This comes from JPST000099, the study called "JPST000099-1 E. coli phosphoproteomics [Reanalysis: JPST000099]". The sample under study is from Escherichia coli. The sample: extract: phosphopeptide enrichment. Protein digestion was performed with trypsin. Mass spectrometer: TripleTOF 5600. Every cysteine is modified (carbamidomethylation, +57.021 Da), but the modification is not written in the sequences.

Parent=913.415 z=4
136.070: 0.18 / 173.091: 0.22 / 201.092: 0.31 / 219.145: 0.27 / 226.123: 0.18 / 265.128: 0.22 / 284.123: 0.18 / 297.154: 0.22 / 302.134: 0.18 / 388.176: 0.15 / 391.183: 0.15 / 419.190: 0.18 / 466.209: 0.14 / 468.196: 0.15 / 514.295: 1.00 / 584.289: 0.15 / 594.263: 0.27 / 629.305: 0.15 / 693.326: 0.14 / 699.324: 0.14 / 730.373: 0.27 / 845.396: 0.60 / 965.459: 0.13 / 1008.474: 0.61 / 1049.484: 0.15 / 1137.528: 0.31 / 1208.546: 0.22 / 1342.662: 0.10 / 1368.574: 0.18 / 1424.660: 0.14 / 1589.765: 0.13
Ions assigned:
m/z 514.295: y5
m/z 730.373: y7
m/z 845.396: y8
m/z 1008.474: y9
m/z 1137.528: y10
m/z 1208.546: y11
m/z 1368.574: y12
m/z 302.134: b3
m/z 284.123: b3-18
m/z 594.263: b5-18
m/z 693.326: b6-18
m/z 173.091: a2
m/z 297.154: int(PQA)
Best match: AETYFVALDDTGHVINSGYQTCAEYDTDPQAAK
Estimated confidence: good
Elemental formula: C158H232N40O58S
Monoisotopic mass: 3649.6155 Da
Cleavages seen: 8 of 32
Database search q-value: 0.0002
From protein: Osmotically-inducible putative lipoprotein OsmE (osmE, P0ADB2)
Protein positions: 80-112
Observed mass: 3649.631 Da
Stretches of unproven order: A1-T3, Y4-T21, T27-D28, P29-K33